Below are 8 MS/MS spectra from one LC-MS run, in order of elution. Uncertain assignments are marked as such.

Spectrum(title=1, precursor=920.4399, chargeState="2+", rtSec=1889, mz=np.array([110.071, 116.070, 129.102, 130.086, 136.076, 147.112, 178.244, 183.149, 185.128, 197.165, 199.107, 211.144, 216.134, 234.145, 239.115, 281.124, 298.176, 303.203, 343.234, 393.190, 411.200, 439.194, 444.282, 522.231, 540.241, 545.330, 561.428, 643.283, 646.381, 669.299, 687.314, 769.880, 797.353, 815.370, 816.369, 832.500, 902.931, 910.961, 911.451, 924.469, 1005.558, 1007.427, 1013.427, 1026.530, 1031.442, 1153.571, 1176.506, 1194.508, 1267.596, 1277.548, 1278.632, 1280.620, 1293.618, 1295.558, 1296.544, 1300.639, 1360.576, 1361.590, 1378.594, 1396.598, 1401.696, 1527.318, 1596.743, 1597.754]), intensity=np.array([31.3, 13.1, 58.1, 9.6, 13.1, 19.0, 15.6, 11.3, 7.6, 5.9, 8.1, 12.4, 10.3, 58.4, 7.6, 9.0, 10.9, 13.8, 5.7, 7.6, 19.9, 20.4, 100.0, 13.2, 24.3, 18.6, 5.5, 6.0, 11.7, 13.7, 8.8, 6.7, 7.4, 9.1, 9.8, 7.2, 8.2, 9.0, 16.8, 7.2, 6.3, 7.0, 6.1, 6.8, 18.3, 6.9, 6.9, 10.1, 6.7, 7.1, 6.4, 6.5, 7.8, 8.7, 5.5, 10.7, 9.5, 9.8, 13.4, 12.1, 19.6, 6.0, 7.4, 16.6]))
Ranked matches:
* GTE[Methyl]HTFQTDYTTPLSK (85%)
* something else (15%)
Residues whose order the peaks leave open: G1-E3, P13-L14
Matched peaks: 110.071: H immonium; 129.102: y1-H2O; 130.086: y1-NH3; 136.076: Y immonium; 147.112: y1; 183.149: internal PL-CO; 199.107: internal TP; 211.144: internal PL; 216.134: y2-H2O; 234.145: y2; 239.115: internal HT; 281.124: internal E[Methyl]H; 298.176: internal PLS; 411.200: a4; 439.194: b4; 444.282: y4; 522.231: b5-H2O; 540.241: b5; 545.330: y5; 646.381: y6; 669.299: b6-H2O; 687.314: b6; 769.880: y13++; 797.353: b7-H2O; 815.370: b7; 924.469: y8; 1013.427: b9-H2O; 1031.442: b9; 1153.571: y10; 1176.506: b10-H2O; 1194.508: b10; 1277.548: b11-H2O; 1295.558: b11; 1300.639: y11; 1378.594: b12-H2O; 1396.598: b12; 1401.696: y12

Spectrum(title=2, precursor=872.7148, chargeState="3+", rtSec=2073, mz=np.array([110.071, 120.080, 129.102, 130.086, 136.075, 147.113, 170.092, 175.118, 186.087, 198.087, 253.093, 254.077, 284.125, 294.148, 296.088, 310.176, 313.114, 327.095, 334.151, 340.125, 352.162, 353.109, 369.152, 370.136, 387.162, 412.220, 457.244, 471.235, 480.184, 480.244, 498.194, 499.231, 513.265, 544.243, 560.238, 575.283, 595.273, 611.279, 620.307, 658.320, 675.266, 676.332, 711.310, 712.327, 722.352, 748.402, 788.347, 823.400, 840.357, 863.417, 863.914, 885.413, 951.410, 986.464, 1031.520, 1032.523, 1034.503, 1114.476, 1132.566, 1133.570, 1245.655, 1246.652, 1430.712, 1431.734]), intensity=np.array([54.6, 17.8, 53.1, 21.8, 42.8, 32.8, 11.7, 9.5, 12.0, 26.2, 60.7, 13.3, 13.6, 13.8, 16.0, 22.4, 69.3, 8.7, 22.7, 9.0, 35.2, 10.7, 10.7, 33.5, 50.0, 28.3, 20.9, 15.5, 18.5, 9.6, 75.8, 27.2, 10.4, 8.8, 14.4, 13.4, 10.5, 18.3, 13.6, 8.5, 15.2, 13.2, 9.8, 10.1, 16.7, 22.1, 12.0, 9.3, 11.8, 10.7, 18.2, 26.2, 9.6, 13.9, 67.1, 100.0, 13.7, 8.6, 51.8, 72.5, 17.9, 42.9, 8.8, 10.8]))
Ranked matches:
* HDVFPDEM[Oxidation]KTSQAYYIDSYM[Dioxidation]K (85%)
* something else (15%)
Residues whose order the peaks leave open: H1-D2, P5-D6, M8-A13, S18-M20
Matched peaks: 110.071: H immonium; 120.080: F immonium; 129.102: y1-H2O; 130.086: y1-NH3; 136.075: Y immonium; 147.113: y1; 253.093: b2; 334.151: b3-H2O; 352.162: b3; 471.235: a4; 499.231: b4; 560.238: y4; 675.266: y5; 711.310: b6; 788.347: y6; 840.357: b7; 951.410: y7; 1114.476: y8

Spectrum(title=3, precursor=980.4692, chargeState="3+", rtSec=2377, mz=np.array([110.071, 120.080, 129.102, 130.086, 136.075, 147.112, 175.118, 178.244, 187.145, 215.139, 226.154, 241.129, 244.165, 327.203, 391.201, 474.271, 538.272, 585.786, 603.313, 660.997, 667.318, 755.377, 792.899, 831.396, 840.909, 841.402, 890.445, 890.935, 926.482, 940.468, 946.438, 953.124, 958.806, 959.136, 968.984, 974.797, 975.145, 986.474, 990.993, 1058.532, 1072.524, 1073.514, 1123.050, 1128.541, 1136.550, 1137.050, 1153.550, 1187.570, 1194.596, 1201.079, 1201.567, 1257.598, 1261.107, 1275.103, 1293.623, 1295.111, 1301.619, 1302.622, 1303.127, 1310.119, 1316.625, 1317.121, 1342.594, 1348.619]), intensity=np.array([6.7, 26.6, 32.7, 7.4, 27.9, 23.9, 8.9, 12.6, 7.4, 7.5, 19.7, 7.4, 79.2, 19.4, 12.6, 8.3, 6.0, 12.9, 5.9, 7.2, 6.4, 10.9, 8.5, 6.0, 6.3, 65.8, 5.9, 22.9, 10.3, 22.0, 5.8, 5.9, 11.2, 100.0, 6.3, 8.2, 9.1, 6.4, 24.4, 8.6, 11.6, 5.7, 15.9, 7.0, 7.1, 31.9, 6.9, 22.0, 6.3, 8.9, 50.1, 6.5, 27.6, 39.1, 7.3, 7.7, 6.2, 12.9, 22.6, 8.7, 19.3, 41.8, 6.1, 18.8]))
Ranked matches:
* TREQ[Deamidated]C[Carbamidomethyl]GPALRPIEGDVVTYEEFM[Oxidation]PK (90%)
Residues whose order the peaks leave open: T1-R10, P11-E13, G14-D15
Matched peaks: 120.080: F immonium; 129.102: y1-H2O; 130.086: y1-NH3; 136.075: Y immonium; 147.112: y1; 226.154: y2-H2O; 241.129: b2-NH3; 244.165: y2; 327.203: y3-CH4SO; 391.201: y3; 474.271: y4-CH4SO; 538.272: y4; 585.786: b10++; 603.313: y5-CH4SO; 667.318: y5; 755.377: b13++; 841.402: b15++; 890.935: b16++; 940.468: b17++; 959.136: precursor-CH4SO+++; 974.797: precursor-NH3+++; 990.993: b18++; 1072.524: b19++; 1128.541: b20-NH3++; 1137.050: b20++; 1153.550: b10-NH3; 1194.596: y10-CH4SO; 1201.567: b21++; 1275.103: b22++; 1348.619: b23++

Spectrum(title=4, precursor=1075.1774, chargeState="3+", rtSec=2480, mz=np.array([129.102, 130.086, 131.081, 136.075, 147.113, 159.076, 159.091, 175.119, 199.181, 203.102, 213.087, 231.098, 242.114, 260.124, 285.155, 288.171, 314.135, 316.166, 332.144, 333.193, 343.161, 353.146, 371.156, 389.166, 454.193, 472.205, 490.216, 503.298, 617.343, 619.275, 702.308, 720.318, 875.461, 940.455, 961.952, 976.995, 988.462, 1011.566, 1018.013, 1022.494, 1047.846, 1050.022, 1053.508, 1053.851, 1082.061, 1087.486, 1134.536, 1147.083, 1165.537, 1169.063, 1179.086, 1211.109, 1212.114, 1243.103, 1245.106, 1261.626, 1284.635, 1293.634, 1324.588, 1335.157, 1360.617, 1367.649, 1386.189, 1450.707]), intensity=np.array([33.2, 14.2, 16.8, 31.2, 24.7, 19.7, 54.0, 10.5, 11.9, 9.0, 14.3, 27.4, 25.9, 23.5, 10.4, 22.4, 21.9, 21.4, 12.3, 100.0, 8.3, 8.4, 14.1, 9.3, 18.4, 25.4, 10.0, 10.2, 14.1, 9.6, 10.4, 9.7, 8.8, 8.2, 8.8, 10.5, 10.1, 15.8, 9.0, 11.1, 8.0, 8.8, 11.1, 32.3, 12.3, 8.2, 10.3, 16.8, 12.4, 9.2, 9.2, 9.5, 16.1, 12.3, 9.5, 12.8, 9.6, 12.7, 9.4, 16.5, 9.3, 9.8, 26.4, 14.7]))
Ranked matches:
* SATETFTEEKM[Oxidation]SDADRLQTTAYLNGIWK isolated at M+1 (90%)
Organism: Prevotella intermedia
Residues whose order the peaks leave open: S1-A2, E8-K10, M11-D13, A14-A21, Y22-L23, G25-I26
Matched peaks: 129.102: y1-H2O; 130.086: y1-NH3; 131.081: a2; 136.075: Y immonium; 147.113: y1; 159.076: b2; 159.091: W immonium; 203.102: internal TT; 213.087: internal TE-H2O; 231.098: internal TE; 242.114: b3-H2O; 260.124: b3; 285.155: internal LNG; 314.135: internal TET-H2O; 316.166: y2-NH3; 332.144: internal TET; 333.193: y2; 371.156: b4-H2O; 389.166: b4; 472.205: b5-H2O; 490.216: b5; 503.298: y4; 617.343: y5; 619.275: b6-H2O; 720.318: b7-H2O; 875.461: y15++; 1018.013: y18-CH4SO++; 1050.022: y18++; 1053.508: precursor-CH4SO+++; 1053.851: precursor-CH4SO+++ M+1; 1165.537: b21++; 1211.109: y21-CH4SO++; 1243.103: y21++; 1261.626: y22-CH4SO++; 1284.635: y22-H2O++; 1293.634: y22++; 1360.617: b24++

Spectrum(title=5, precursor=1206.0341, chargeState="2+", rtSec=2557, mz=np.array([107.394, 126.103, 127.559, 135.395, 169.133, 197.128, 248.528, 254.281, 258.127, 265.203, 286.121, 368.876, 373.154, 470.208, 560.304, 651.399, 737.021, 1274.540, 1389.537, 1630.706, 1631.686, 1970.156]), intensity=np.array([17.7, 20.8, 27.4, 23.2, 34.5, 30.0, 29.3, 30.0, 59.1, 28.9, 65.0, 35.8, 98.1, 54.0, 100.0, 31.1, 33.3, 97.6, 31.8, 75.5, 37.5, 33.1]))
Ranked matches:
* [Delta:H(2)C(2)]-C[Carbamidomethyl]VSPVPDPSATPEDEEDPQSTK (40%)
* something else (60%)
Matched peaks: 169.133: internal PV-CO; 197.128: internal PV; 258.127: a2; 286.121: b2; 373.154: b3; 470.208: b4; 560.304: y5; 1274.540: y11; 1630.706: y15

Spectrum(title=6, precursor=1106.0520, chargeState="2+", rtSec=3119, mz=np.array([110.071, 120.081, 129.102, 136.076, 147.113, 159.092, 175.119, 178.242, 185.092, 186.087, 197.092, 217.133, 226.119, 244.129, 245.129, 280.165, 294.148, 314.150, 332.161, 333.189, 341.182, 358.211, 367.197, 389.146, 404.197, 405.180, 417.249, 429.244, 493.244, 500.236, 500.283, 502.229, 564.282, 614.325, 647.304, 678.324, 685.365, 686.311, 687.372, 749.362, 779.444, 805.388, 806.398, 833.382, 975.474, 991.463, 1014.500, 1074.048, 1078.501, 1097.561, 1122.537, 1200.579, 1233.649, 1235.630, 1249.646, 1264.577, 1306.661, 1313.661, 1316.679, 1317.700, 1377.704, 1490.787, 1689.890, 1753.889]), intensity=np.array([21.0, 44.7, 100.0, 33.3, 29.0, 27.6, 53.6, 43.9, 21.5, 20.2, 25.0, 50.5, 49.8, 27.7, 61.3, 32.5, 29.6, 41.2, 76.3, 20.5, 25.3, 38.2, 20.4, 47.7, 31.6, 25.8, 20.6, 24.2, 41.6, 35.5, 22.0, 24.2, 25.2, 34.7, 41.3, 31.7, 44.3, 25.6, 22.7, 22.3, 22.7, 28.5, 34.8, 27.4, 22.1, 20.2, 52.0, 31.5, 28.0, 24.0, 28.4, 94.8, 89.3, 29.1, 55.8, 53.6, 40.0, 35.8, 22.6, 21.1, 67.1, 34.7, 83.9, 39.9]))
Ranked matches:
* KDGYEQIAALFEE[Methyl]TAINER (35%)
* KDGYEQIAALFE[Methyl]ETAINER (35%)
* KDGYEQIAALFEETAINE[Methyl]R (20%)
Matched peaks (first sequence): 120.081: F immonium; 136.076: Y immonium; 175.119: y1; 226.119: b2-H2O; 244.129: b2; 685.365: y6-H2O; 805.388: b14++; 975.474: y8; 1122.537: y9; 1235.630: y10; 1306.661: y11; 1377.704: y12; 1490.787: y13

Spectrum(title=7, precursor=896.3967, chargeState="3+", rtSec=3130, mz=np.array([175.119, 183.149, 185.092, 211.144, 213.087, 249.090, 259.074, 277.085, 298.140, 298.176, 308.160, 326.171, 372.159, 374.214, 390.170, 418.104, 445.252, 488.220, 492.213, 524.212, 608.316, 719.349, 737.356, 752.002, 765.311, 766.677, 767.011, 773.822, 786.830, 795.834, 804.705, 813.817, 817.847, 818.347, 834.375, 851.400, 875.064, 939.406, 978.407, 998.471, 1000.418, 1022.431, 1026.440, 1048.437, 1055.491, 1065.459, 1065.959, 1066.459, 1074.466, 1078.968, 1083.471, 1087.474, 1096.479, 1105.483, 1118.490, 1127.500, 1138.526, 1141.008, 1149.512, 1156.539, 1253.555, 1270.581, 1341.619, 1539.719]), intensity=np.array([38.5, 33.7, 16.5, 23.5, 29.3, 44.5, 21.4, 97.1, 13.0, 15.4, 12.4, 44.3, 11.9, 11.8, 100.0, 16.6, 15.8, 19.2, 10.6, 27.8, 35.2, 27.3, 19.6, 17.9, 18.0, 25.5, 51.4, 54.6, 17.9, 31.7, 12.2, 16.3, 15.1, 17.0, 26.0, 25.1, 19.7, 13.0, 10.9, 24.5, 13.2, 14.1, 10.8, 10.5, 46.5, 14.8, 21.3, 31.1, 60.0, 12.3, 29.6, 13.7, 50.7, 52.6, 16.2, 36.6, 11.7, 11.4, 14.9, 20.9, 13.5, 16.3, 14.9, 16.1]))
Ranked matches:
* M[Oxidation]EIPLFFDTPTANTGFNEYAAQR plus a calcium ion in place of two protons (+37.947 Da), site not determined (90%)
Matched peaks: 175.119: y1; 183.149: internal IP-CO; 211.144: internal IP; 213.087: b2-CH4SO; 249.090: a2; 259.074: b2-H2O; 277.085: b2; 326.171: b3-CH4SO; 372.159: b3-H2O; 374.214: y3; 390.170: b3; 445.252: y4; 608.316: y5; 719.349: y6-H2O; 737.356: y6; 766.677: y20+++; 767.011: y20+++ M+1; 834.375: y7-NH3; 851.400: y7; 875.064: precursor-CH4SO+++; 998.471: y8; 1055.491: y9; 1138.526: y10-H2O; 1141.008: y20-NH3++; 1149.512: y20++; 1156.539: y10; 1253.555: y11-NH3; 1270.581: y11; 1341.619: y12; 1539.719: y14

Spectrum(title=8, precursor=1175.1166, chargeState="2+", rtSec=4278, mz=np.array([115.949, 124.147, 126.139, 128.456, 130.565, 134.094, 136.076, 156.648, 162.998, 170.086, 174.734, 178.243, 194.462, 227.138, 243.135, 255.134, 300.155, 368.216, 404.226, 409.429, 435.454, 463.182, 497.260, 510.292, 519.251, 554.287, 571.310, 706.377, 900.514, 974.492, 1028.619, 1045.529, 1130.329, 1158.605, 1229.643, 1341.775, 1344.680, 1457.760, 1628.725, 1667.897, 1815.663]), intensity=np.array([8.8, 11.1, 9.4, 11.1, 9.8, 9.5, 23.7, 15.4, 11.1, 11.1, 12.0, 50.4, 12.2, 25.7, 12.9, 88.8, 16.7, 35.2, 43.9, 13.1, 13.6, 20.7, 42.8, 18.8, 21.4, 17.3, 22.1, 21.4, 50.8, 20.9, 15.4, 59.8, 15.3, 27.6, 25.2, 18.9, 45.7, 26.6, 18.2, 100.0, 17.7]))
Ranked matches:
* [Delta:H(2)C(2)]-IDLEGQPIIDAIAENVIDTQR (90%)
Residues whose order the peaks leave open: I1-D2, P7-I8, E14-I17, T19-R21
Matched peaks: 227.138: a2; 243.135: internal LE; 255.134: b2; 300.155: internal LEG; 368.216: b3; 404.226: y3; 497.260: b4; 510.292: internal PIIDA; 519.251: y4; 554.287: b5; 974.492: y8; 1045.529: y9; 1158.605: y10; 1229.643: y11; 1344.680: y12; 1457.760: y13; 1667.897: y15

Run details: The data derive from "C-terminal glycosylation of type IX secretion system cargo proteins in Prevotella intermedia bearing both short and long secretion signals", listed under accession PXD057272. The sample was obtained from Prevotella intermedia ATCC 25611 = DSM 20706. Sample details: strain: ATCC 25611; medium: brain-heart infusion and tryptic soy broth with hemin, vitamin K and cysteine; time: 24 h growth. Peptides were generated by digestion with trypsin. The instrument used was Orbitrap Fusion Lumos.